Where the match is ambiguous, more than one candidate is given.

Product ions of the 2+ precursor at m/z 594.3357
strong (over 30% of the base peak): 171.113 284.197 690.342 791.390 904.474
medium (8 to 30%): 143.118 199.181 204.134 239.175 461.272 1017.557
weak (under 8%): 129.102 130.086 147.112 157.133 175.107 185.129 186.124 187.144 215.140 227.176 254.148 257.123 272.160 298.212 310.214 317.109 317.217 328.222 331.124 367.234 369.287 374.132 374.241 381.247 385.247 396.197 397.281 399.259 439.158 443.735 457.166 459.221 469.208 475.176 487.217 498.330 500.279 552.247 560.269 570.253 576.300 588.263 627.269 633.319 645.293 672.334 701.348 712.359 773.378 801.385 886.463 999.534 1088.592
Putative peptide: VALITGGDSGIGK
Assignment confidence: confident
PTMs: none | Molecular formula: C51H90N14O18 | Error: +0.9 ppm | Bond coverage: 12 of 12 | Taxon: Ramazzottius varieornatus | Measured neutral mass: 1186.657 Da | Order taken from the database: none
What each peak is: 129.102 is y1-H2O | 130.086 is y1-NH3 | 143.118 is a2 | 147.112 is y1 | 157.133 is AL-CO internal | 171.113 is b2 | 185.129 is AL internal | 186.124 is y2-H2O | 187.144 is IT-CO internal | 199.181 is LI-CO internal | 204.134 is y2 | 215.140 is IT internal | 227.176 is LI internal | 254.148 is ITG-H2O internal | 272.160 is ITG internal | 284.197 is b3 | 298.212 is ALI internal | 310.214 is LIT-H2O internal | 317.109 is GGDS internal | 317.217 is y3 | 328.222 is LIT internal | 331.124 is TGGD internal | 369.287 is a4 | 374.241 is y4 | 385.247 is LITG internal | 396.197 is y9²⁺ | 397.281 is b4 | 399.259 is ALIT internal | 443.735 is y10-H2O²⁺ | 461.272 is y5 | 498.330 is b5 | 500.279 is y11-H2O²⁺ | 576.300 is y6 | 633.319 is y7 | 672.334 is y8-H2O | 690.342 is y8 | 773.378 is y9-H2O | 791.390 is y9 | 886.463 is y10-H2O | 904.474 is y10 | 1017.557 is y11 | 1088.592 is y12

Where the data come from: Species listed for the study: Ramazzottius varieornatus and Hypsibius exemplaris. Storage cells from 100 starved adults per replicate isolated in HBSS, filtered (35 µm), processed with iST kit (lysis, trypsin digestion); nanoLC C18 120 min gradient, Orbitrap Exploris 480 with FAIMS (CV -45/-60), DDA HCD. Sample conditions: material: storage cells; treatment: starved 48 h. For digestion, trypsin was used. Measured on Orbitrap Exploris 480 (HCD).